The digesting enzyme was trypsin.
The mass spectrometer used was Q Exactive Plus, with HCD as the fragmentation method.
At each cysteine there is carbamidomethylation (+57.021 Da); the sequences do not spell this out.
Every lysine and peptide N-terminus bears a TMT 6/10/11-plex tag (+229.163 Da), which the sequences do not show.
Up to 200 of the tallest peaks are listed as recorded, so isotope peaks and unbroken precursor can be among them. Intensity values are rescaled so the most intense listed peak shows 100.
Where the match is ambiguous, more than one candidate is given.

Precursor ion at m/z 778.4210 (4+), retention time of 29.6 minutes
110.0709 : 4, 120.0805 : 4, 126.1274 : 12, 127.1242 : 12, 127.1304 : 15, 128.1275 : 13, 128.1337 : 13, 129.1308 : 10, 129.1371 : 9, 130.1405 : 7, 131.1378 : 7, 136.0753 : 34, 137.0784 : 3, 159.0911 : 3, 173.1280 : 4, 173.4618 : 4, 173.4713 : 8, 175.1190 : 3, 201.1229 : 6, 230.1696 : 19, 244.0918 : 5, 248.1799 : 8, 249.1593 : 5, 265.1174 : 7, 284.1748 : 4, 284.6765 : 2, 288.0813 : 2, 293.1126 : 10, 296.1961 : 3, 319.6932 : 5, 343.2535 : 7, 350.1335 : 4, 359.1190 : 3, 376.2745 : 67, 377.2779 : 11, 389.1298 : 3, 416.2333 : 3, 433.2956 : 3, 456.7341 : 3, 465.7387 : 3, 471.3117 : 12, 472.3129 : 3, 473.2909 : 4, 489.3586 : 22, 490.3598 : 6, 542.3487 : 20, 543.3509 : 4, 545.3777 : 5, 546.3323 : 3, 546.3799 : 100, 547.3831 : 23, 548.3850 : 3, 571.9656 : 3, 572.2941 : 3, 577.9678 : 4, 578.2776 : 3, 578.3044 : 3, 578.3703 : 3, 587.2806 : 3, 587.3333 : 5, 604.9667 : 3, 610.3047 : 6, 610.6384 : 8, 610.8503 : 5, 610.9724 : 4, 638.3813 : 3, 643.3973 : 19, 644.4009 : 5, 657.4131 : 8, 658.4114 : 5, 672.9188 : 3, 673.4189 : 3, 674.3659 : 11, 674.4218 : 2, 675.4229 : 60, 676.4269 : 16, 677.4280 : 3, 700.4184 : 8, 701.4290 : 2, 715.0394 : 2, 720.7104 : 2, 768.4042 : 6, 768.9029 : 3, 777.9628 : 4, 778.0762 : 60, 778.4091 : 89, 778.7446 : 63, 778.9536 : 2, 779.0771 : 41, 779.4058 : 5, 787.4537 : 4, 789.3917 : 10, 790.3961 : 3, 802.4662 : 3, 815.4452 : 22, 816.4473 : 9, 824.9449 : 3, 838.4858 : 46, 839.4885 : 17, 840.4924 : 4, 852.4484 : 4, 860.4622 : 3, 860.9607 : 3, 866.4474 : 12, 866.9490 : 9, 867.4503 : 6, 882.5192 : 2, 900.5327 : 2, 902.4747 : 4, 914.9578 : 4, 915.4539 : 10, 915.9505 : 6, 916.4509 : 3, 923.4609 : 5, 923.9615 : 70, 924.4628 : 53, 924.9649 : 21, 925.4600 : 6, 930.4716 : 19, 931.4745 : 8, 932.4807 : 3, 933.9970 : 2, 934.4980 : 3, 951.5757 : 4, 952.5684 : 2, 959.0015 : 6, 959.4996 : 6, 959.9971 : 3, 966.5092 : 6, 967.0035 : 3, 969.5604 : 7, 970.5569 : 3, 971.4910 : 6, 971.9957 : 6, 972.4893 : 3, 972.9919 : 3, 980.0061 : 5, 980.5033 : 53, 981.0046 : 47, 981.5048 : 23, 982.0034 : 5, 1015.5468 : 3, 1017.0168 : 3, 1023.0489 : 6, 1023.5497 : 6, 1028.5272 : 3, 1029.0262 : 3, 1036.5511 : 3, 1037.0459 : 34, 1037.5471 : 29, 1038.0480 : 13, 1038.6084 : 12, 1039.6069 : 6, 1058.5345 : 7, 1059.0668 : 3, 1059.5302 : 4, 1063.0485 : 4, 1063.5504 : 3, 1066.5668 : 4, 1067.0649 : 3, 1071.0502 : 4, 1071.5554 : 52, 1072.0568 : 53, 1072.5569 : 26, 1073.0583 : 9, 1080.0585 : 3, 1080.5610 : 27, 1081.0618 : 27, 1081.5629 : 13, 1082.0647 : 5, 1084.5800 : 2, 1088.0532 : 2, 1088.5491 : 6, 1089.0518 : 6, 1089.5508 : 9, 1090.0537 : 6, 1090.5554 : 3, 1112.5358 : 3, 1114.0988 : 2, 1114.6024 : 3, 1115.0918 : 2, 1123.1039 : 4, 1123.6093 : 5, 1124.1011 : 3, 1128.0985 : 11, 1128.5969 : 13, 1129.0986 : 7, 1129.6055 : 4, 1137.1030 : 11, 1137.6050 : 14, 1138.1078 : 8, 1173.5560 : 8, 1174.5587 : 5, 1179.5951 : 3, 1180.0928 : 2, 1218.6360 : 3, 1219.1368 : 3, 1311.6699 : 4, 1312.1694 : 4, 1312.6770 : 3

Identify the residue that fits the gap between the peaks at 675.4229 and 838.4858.
A gap of 163.0629 fits tyrosine (Y), residue mass 163.0633.

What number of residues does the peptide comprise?
Residue count: 22.

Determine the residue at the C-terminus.
K = lysine.

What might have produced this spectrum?
LQATGDDQN[Deamidated]SNKDLISLYEGIK
P(correct): 95%

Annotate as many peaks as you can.
y3 546.3799
b13^2 923.9615
y1 376.2745
y4 675.4229
b14^2 980.5033
b16-H2O^2 13C 1072.0568
b13^2 13C 924.4628
b16-H2O^2 1071.5554
b14^2 13C 981.0046
y5 838.4858
b15^2 1037.0459
immonium Y 136.0753
b15^2 13C 1037.5471
b16^2 1080.5610
b16^2 13C 1081.0618
b16-H2O^2 13C2 1072.5569
y3 13C 547.3831
b14^2 13C2 981.5048
y2 489.3586
b6 815.4452
b13^2 13C2 924.9649
b3 542.3487
b7 930.4716
b4 643.3973
whole tag 230.1696
y5 13C 839.4885
y4 13C 676.4269
tag reporter 127.1304
b17^2 13C 1137.6050
b16^2 13C2 1081.5629
tag reporter 128.1275
b17-H2O^2 13C 1128.5969
tag reporter 128.1337
b15^2 13C2 1038.0480
b12^2 866.4474
y7 1038.6084
tag reporter 127.1242
b2 471.3117
tag reporter 126.1274
b17^2 1137.1030
b17-H2O^2 1128.0985
int N[Deamidated]SNK 674.3659
y1 13C 377.2779
b13-NH3^2 915.4539
tag reporter 129.1308
int YE 293.1126
tag reporter 129.1371
b6 13C 816.4473
b12^2 13C 866.9490
b16-H2O^2 13C3 1073.0583
y4-H2O 657.4131
b5 700.4184
b9 1173.5560
b7 13C 931.4745
b17^2 13C2 1138.1078
tag reporter 130.1405
b17-H2O^2 13C2 1129.0986
b8 1058.5345
tag reporter 131.1378
int YE-CO 265.1174
b1 343.2535
y13^2 969.5604
b14-H2O^2 13C 971.9957
int IS 201.1229
y7 13C 1039.6069
b13-NH3^2 13C 915.9505
y2 13C 490.3598
b14-H2O^2 971.4910
b13^2 13C3 925.4600
b12^2 13C2 867.4503
y4-H2O 13C 658.4114
b14^2 13C3 982.0034
int DQ 244.0918
int NKD 587.3333
b9 13C 1174.5587
b16^2 13C3 1082.0647
b4 13C 644.4009
b20^2 1311.6699
b3 13C 543.3509
y6 951.5757
b20^2 13C 1312.1694
y5 13C2 840.4924
int KD 473.2909
int IS-CO 173.1280
b13-H2O^2 914.9578
int YEG 350.1335
a7 902.4747
a6 787.4537
b17-H2O^2 13C3 1129.6055
b8 13C 1059.5302
b14-H2O^2 13C2 972.4893
b18^2 13C 1219.1368
b18^2 1218.6360
y4 13C2 677.4280
b7 13C2 932.4807
b13-NH3^2 13C2 916.4509
b15-NH3^2 1028.5272
b20^2 13C2 1312.6770
b2 13C 472.3129
y3 13C2 548.3850
int TGDD 389.1298
int DDQ 359.1190
b14-H2O^2 13C3 972.9919
b15-NH3^2 13C 1029.0262
immonium Y 13C 137.0784
int GDD 288.0813

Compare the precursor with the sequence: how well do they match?
Using the theoretical m/z of 778.4261, one obtains an error of -6.5 ppm.